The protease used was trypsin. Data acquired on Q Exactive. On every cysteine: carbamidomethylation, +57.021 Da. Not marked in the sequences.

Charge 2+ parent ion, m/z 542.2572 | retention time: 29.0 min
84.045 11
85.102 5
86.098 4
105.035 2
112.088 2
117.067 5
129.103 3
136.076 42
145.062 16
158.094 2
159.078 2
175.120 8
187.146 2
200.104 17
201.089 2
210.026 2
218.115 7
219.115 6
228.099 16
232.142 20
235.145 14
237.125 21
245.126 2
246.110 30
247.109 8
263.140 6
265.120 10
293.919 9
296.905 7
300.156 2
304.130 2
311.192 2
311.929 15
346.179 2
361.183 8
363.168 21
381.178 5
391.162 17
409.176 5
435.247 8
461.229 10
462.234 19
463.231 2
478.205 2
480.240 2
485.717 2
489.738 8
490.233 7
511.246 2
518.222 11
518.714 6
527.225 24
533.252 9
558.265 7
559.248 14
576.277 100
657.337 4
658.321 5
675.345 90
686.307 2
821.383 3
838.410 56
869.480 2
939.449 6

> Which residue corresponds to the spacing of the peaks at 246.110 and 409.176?
The gap equals 163.066 and corresponds to tyrosine (Y), which has a residue mass of 163.063.

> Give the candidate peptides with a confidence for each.
SGTYVNTEGR
Reliability: 99%

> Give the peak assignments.
y5 = 576.277, y6 = 675.345, y7 = 838.410, immonium Y = 136.076, b3 = 246.110, internal-TY-CO = 237.125, y2 = 232.142, y4 = 462.234, b4-H2O = 391.162, b3-H2O = 228.099, b2 = 145.062, y5-NH3 = 559.248, internal-YV-CO = 235.145, immonium E-H2O = 84.045, y8-H2O++ = 461.229, internal-TY = 265.120, precursor-H2O++ = 533.252, internal-TY-H2O = 247.109, y9-H2O++ = 489.738, y3 = 361.183, y1 = 175.120, a3 = 218.115, y5-H2O = 558.265, b5-H2O = 490.233, internal-YV = 263.140, b4 = 409.176, y6-NH3 = 658.321, a2 = 117.067, a4 = 381.178, y6-H2O = 657.337, y7-NH3 = 821.383, internal-GT = 159.078, immonium R-NH3 = 112.088, y1-NH3 = 158.094

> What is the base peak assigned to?
The annotation at m/z 576.277 is y5, which stands for the last 5 residues (NTEGR), charge 1+.